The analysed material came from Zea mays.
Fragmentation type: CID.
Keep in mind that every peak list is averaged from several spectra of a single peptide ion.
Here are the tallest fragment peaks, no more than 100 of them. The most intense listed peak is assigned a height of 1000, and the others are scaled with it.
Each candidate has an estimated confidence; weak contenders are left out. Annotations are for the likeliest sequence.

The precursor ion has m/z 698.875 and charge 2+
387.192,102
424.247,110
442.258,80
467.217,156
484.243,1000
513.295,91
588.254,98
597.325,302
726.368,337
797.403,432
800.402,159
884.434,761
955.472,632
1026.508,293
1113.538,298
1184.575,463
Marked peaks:
387.19,y(3)
424.25,b(5)-H2O
442.26,b(5)
467.22,y(4)-NH3
484.24,y(4)
513.30,b(6)
597.33,y(5)
726.37,y(6)
797.40,y(7)
800.40,b(9)
884.43,y(8)
955.47,y(9)
1026.51,y(10)
1113.54,y(11)
1184.58,y(12)
Candidate: LVASAASAEIPPDR 99%
Calculated monoisotopic mass: 1395.7358 Da; Order taken from the database: L1-V2, P12-R14